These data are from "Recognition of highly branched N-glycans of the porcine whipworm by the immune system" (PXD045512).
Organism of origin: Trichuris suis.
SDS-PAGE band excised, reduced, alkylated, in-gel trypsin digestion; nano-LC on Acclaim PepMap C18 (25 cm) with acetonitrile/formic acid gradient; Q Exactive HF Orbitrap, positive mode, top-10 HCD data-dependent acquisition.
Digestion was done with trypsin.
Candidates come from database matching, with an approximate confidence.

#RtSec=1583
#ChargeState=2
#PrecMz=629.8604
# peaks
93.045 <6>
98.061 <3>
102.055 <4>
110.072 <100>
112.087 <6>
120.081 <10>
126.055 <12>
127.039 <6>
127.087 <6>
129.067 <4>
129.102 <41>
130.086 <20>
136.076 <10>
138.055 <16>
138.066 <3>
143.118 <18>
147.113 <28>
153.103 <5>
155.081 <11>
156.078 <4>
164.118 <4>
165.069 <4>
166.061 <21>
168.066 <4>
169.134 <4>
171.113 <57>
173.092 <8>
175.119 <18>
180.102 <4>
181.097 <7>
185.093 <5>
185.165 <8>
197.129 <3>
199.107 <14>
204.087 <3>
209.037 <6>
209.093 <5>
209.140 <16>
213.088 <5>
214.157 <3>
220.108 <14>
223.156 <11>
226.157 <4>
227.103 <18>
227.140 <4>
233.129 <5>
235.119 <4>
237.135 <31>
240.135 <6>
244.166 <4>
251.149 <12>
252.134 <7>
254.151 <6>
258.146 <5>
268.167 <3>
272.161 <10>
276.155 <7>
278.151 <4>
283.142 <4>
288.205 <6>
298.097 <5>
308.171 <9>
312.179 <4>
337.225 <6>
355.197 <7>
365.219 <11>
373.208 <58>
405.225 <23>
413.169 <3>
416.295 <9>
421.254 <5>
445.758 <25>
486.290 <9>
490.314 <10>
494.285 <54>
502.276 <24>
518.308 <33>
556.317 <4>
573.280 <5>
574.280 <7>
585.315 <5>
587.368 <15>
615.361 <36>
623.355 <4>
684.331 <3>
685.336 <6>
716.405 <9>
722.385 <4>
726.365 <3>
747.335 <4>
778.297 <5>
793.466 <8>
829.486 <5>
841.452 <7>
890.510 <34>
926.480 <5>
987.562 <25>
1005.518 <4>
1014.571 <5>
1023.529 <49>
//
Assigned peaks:
147.113  y(1)+ +K
276.155  y(2)+ +E
373.208  y(3)+ +P
486.290  y(4)+ +I
623.355  y(5)+ +H
890.510  y(8)+ +PGI
445.758  y(8)++
987.562  y(9)+ +P
494.285  y(9)++
171.113  b(2)+ +VA
272.161  b(3)+ +T
129.102  y(1)-H2O+
130.086  y(1)-NH3+
258.146  y(2)-H2O+
355.197  y(3)-H2O+
153.103  b(2)-H2O+
254.151  b(3)-H2O+
143.118  a(2)+
244.166  a(3)+
252.134  int. PPG
268.167  int. PGI
308.171  int. GIH
365.219  int. PPGI
405.225  int. PGIH
421.254  int. GIHI
502.276  int. PPGIH
518.308  int. PGIHI
615.361  int. PPGIHI
102.055  E immonium
110.072  H immonium
Candidate: VATPPGIHIPEK (0.99)
Monoisotopic mass: 1257.7081 Da | Backbone bonds with an ion: 8 of 11 | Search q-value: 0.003 | Neutral mass: 1257.706 Da | Specificity: one end was not made by the enzyme